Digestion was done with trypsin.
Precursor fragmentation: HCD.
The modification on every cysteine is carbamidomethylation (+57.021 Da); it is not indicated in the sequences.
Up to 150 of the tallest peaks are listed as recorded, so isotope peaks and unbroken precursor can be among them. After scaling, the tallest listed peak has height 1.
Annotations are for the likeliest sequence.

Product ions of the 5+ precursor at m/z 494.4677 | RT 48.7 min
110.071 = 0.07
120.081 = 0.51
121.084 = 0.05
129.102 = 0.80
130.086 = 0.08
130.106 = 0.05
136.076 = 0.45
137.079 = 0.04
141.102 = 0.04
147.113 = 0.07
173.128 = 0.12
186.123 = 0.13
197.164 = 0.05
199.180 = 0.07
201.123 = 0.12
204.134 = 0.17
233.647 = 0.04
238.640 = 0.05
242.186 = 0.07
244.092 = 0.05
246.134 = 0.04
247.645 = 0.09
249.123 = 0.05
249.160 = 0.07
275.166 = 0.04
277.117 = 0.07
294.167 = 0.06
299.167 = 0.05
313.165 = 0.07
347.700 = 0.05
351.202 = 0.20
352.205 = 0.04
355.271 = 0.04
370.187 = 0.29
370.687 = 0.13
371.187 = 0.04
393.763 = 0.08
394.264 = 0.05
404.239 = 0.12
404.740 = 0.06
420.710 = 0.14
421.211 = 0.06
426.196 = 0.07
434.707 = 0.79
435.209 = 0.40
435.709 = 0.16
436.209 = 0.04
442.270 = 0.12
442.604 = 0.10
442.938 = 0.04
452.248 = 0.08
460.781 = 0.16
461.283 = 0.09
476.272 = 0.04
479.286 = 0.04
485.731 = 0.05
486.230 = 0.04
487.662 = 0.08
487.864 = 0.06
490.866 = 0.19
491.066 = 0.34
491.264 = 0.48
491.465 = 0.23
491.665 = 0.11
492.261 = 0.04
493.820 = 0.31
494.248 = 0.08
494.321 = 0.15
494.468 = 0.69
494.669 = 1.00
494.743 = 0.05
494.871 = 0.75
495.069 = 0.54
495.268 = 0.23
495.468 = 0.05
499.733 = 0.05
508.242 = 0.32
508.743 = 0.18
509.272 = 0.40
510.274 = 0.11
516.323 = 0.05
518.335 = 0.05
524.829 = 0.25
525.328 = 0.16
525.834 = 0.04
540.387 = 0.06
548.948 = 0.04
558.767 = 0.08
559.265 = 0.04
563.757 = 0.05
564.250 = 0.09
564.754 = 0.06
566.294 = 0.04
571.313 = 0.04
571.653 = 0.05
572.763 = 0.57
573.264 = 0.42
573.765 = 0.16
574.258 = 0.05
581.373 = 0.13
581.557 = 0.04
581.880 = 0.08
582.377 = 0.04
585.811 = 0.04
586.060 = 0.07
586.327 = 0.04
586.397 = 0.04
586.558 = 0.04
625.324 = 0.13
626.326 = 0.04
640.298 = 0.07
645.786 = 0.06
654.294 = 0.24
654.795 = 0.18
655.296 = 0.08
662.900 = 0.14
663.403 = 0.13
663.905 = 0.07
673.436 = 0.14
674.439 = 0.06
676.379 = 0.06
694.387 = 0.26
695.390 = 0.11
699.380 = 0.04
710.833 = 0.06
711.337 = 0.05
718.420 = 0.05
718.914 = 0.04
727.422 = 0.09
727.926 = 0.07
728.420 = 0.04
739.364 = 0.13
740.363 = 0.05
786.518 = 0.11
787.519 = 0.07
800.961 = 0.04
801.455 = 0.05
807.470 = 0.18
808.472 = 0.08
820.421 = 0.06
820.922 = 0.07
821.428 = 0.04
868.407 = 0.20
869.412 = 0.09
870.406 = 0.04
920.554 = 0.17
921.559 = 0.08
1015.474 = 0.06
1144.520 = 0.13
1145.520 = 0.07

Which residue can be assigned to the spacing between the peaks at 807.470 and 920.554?
That is a gap of 113.084, so it matches leucine or isoleucine (L/I) (residue mass 113.084).

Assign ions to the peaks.
147.11	y1 +K
204.13	y2 +G
351.20	y3 +F
452.25	y4 +T
509.27	y5 +G
694.39	y7 +GK
347.70	y7^2
807.47	y8 +L
404.24	y8^2
920.55	y9 +L
460.78	y9^2
524.83	y10^2 +K
581.37	y11^2 +L
662.90	y12^2 +Y
442.27	y12^3
727.42	y13^2 +E
800.96	y14^2 +F
294.17	b2 +HR
247.65	b4^2 +VT
625.32	b5 +M
313.17	b5^2
739.36	b6 +N
370.19	b6^2
868.41	b7 +E
434.71	b7^2
1015.47	b8 +F
508.24	b8^2
1144.52	b9 +E
572.76	b9^2
654.29	b10^2 +Y
710.83	b11^2 +L
129.10	y1-H2O
130.09	y1-NH3
186.12	y2-H2O
491.26	y5-H2O
246.13	y5-H2O^2
676.38	y7-H2O
718.42	y13-H2O^2
476.27	b4-H2O
238.64	b4-H2O^2
426.20	b7-NH3^2
499.73	b8-NH3^2
563.76	b9-H2O^2
564.25	b9-NH3^2
645.79	b10-NH3^2
490.87	parent-H2O^5
491.07	parent-NH3^5
494.47	parent^5
173.13	int VT-CO
201.12	int VT
242.19	int LK
244.09	int NE
249.12	int TF
277.12	int EF
355.27	int LKL
518.34	int YLKL
110.07	imm. H
120.08	imm. F
136.08	imm. Y
121.08	imm. F iso1
130.11	y1-H2O iso1
137.08	imm. Y iso1
352.21	y3 iso1
370.69	b6^2 iso1
371.19	b6^2 iso2
404.74	y8^2 iso1
435.21	b7^2 iso1
435.71	b7^2 iso2
436.21	b7^2 iso3
442.60	y12^3 iso1
442.94	y12^3 iso2
461.28	y9^2 iso1
494.67	parent^5 iso1
494.87	parent^5 iso2
495.07	parent^5 iso3
508.74	b8^2 iso1
510.27	y5 iso1
525.33	y10^2 iso1
525.83	y10^2 iso2
564.75	b9-NH3^2 iso1
573.26	b9^2 iso1
573.77	b9^2 iso2
581.88	y11^2 iso1
582.38	y11^2 iso2
626.33	b5 iso1
654.80	b10^2 iso1
655.30	b10^2 iso2
663.40	y12^2 iso1
663.91	y12^2 iso2
695.39	y7 iso1
711.34	b11^2 iso1
727.93	y13^2 iso1
740.36	b6 iso1
801.46	y14^2 iso1
808.47	y8 iso1
869.41	b7 iso1
921.56	y9 iso1
1145.52	b9 iso1

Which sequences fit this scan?
HRVTMNEFEYLKLLGKGTFGK (confidence 99%)

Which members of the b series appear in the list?
b2, b4, b5, b6, b7, b8, b9, b10 and b11.

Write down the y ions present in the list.
y1, y2, y3, y4, y5, y7, y8, y9, y10, y11, y12, y13 and y14.

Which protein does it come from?
RAC-alpha serine/threonine-protein kinase (AKT1, P31749), residues 143 to 163.